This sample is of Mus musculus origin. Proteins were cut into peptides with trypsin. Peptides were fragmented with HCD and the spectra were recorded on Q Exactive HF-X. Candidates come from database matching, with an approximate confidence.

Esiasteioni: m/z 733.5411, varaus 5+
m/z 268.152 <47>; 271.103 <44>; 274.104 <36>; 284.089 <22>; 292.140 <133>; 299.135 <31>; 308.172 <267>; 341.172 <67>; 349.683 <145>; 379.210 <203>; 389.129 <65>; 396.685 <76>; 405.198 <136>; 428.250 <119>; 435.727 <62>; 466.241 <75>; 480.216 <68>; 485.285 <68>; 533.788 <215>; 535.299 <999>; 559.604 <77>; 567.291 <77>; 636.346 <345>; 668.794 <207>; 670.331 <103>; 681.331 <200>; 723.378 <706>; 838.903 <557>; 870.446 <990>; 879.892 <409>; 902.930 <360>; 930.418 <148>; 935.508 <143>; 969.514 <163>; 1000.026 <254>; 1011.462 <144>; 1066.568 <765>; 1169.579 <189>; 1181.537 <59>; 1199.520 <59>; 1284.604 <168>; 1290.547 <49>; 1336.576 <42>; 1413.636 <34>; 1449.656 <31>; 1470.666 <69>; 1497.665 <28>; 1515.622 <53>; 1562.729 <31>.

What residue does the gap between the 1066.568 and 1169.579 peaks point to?
The residue matching the gap of 103.011 is cysteine (C), residue mass 103.009.

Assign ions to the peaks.
535.30 y5; 268.15 y5^2; 636.35 y6; 723.38 y7; 870.45 y8; 435.73 y8^2; 969.51 y9; 1066.57 y10; 533.79 y10^2; 1169.58 y11; 1284.60 y12; 1413.64 y13; 1470.67 y14; 879.89 y18^2; 930.42 y19^2; 308.17 b3; 379.21 b4; 466.24 b5; 567.29 b6; 681.33 b7; 341.17 b7^2; 405.20 b8^2; 1199.52 b12; 1336.58 b13; 668.79 b13^2; 838.90 b16^2; 559.60 b16^3; 902.93 b17^2; 396.69 b8-NH3^2; 1290.55 b26-H2O^2; 274.10 int. SGE; 292.14 int. PGH; 389.13 int. SGED

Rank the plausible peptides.
LGHASTNQSDTSHLLNQTGGSSGEDCPVFSTPGHPK
ID confidence: 0.99
Also possible: none in contention

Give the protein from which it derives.
RNA-binding protein 27 (Rbm27, Q5SFM8), residues 752 to 787.